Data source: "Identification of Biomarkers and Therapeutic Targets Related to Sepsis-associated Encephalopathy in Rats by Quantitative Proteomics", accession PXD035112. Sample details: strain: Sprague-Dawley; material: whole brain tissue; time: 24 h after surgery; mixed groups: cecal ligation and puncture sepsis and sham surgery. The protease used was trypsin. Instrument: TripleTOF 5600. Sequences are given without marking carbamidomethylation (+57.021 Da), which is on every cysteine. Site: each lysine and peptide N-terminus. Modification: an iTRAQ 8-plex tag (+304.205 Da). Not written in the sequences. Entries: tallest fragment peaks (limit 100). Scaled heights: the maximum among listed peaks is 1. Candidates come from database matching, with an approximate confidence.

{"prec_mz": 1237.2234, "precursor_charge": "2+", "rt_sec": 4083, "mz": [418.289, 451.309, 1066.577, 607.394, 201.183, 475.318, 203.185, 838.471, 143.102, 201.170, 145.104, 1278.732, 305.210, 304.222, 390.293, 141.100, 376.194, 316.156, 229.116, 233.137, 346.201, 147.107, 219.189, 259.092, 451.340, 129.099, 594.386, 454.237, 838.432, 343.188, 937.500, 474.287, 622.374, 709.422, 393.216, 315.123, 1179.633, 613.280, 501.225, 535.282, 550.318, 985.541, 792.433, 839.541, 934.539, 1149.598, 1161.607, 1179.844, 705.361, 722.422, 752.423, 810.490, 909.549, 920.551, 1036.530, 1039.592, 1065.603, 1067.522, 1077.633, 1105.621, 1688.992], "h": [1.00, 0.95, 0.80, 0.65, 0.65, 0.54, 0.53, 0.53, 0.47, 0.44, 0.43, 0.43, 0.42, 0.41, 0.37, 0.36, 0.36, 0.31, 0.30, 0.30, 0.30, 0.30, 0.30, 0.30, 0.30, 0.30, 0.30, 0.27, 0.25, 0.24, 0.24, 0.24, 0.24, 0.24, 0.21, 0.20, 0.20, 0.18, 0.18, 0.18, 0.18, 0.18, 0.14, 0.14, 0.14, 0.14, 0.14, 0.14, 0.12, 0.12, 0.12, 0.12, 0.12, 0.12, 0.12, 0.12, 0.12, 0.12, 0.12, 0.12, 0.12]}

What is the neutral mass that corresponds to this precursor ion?
(m/z − 1.00728) × 2 = 2472.432 Da.

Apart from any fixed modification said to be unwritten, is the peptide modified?
Yes. To report: oxidation on M11.

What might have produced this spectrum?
{"LGFSEVELVQM(ox)VVDGVK": "very strong, 99%"}

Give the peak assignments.
* 451.309 = y1 +K
* 607.394 = y3 +GV
* 722.422 = y4 +D
* 920.551 = y6 +VV
* 418.289 = b1 +L
* 475.318 = b2 +G
* 622.374 = b3 +F
* 709.422 = b4 +S
* 838.471 = b5 +E
* 1066.577 = b7 +VE
* 1179.633 = b8 +L
* 1278.732 = b9 +V
* 390.293 = a1
* 594.386 = a3
* 305.210 = cleaved tag

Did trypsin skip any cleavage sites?
Zero missed sites.